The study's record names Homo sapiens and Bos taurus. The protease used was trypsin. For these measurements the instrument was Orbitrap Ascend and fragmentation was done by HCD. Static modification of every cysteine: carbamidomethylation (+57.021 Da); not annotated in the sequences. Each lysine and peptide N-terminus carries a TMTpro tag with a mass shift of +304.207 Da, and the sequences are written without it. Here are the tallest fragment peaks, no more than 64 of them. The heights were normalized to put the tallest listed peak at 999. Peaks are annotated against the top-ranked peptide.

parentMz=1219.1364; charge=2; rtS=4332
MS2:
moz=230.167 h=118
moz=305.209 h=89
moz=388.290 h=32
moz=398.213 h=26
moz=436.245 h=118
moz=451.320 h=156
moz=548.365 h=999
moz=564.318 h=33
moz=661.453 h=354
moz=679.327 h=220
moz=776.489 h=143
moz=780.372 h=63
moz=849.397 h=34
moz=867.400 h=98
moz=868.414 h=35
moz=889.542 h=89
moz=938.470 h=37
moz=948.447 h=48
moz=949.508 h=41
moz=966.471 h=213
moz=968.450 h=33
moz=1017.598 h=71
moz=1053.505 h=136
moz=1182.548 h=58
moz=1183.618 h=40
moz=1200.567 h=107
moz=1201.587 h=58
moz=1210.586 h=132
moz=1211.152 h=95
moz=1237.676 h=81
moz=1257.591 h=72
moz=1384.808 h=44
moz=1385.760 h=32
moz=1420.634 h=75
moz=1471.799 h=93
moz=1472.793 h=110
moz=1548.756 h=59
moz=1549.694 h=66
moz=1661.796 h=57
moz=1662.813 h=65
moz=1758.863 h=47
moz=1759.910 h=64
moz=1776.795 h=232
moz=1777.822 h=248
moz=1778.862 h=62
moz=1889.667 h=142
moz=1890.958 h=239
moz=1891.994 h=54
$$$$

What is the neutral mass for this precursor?
2436.258 Da = 2 × (m/z − 1.00728).

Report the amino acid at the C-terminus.
Lysine [K].

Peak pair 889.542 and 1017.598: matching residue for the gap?
Between the peaks lies a gap of 128.056, matching glutamine (Q), for which the residue mass is 128.059.

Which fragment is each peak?
- y(1), 451.320
- y(2), 548.365
- y(3), 661.453
- y(4), 776.489
- y(5), 889.542
- y(6), 1017.598
- y(8), 1237.676
- y(10), 1471.799
- b(1), 436.245
- b(2), 564.318
- b(3), 679.327
- b(4), 780.372
- b(5), 867.400
- b(6), 966.471
- b(7), 1053.505
- b(8), 1200.567
- b(9), 1257.591
- b(10), 1420.634
- b(11), 1548.756
- b(12), 1661.796
- b(13), 1776.795
- b(5)-H2O, 849.397
- b(8)-H2O, 1182.548
- b(13)-H2O, 1758.863
- tag ion, 305.209
- y(10) M+1, 1472.793
- b(12) M+1, 1662.813

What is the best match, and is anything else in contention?
MQDTSVSFGYQLDLPK
Confidence: firm, 99%

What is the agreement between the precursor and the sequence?
Theoretical m/z = 1219.1501, thus error = -11.2 ppm.

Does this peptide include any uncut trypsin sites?
No.

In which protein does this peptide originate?
Mitochondrial import receptor subunit TOM40 homolog (TOMM40, O96008, Homo sapiens), residues 294 to 309 (shared; other genes: 1).